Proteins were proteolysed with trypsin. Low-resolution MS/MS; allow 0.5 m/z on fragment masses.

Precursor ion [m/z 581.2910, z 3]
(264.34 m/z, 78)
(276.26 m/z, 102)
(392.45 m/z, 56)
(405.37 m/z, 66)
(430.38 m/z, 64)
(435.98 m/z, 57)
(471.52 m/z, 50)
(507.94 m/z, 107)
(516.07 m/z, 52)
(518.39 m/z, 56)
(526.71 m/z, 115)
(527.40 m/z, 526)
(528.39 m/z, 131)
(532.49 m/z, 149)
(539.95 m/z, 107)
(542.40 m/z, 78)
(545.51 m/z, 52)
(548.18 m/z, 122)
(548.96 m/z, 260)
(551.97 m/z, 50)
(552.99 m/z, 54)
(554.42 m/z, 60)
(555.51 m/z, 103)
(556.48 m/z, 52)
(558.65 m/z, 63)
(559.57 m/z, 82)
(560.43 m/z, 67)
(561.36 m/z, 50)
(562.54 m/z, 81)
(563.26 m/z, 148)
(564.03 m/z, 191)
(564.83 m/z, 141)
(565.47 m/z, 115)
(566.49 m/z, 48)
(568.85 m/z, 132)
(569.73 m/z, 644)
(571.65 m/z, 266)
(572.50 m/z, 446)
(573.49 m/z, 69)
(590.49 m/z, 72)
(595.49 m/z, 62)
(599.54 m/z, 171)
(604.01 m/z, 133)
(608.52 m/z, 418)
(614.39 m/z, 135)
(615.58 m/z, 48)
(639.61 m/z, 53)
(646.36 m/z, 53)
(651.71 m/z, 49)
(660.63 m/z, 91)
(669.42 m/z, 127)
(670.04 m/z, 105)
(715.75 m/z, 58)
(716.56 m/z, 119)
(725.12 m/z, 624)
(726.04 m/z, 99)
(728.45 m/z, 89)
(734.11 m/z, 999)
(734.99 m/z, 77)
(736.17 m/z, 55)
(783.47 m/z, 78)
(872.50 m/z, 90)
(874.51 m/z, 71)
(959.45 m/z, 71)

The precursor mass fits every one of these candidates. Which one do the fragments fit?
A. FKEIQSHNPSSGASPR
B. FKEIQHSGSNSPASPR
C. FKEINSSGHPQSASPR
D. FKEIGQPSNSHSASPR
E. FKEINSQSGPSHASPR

Answer B: FKEIQHSGSNSPASPR. The matched b and y ions number 11 for A, 21 for B, 9 for C, 8 for D and 8 for E.

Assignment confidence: firm
Peak annotations: b2+ at 276.26; b3+ at 405.37; y4+ at 430.38; b9++ at 507.94; b4+ at 518.39; y5+ at 527.40; y5+ 13C at 528.39; y15+++ at 532.49; y11-H2O++ at 539.95; y11++ at 548.96; y12-H2O++ at 604.01; b11++ at 608.52; y6+ at 614.39; y6+ 13C at 615.58; b5+ at 646.36; y13++ at 669.42; y7+ at 728.45; y14++ at 734.11; b6+ at 783.47; y9+ at 872.50; y10+ at 959.45